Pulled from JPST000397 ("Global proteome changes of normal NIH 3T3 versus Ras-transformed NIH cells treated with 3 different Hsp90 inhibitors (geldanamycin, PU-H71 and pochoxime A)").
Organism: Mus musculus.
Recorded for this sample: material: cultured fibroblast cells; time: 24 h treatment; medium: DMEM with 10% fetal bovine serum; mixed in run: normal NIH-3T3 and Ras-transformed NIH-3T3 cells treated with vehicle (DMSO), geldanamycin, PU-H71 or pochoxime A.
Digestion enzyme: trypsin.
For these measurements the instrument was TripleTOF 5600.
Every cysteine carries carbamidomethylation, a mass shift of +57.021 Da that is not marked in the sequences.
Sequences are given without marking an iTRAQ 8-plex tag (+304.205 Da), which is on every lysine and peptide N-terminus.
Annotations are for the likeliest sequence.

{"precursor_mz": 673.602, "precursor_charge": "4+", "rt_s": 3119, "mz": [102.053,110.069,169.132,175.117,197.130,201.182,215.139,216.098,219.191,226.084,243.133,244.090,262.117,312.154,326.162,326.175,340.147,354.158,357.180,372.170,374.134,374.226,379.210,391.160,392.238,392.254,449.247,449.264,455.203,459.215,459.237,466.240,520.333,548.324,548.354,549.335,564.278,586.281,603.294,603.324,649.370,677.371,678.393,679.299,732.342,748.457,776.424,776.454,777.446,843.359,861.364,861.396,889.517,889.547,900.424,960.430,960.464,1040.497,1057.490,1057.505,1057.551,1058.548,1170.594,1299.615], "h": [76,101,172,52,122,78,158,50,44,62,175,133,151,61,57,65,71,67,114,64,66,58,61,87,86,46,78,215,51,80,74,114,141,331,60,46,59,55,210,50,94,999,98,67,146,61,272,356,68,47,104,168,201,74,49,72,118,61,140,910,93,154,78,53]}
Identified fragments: 175.117 is y1, 379.210 is y3, 466.240 is y4, 603.294 is y5, 732.342 is y6, 861.396 is y7, 960.464 is y8, 1057.505 is y9, 1170.594 is y10, 1299.615 is y11, 392.238 is b1, 449.264 is b2, 548.324 is b3, 677.371 is b4, 776.454 is b5, 889.517 is b6, 586.281 is y5-NH3, 843.359 is y7-H2O, 1040.497 is y9-NH3, 520.333 is a3, 215.139 is internal EL-CO, 216.098 is internal NE-CO, 243.133 is internal EL, 244.090 is internal NE, 262.117 is internal FN, 391.160 is internal FNE, 679.299 is internal PVEEHS, 102.053 is imm(E), 110.069 is imm(H)
Best candidate: SGVEVLFNELEIPVEEHSFGR (99%)
Modifications: only the fixed ones | Matched intensity: 65% | Cleavages seen: 16 of 20 | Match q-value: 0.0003 | Protein: Unconventional myosin-Ib (Myo1b, P46735) | Location: 662-682 | Precursor neutral mass: 2690.379 Da | Stretches of unproven order: F7-L10, F19-G20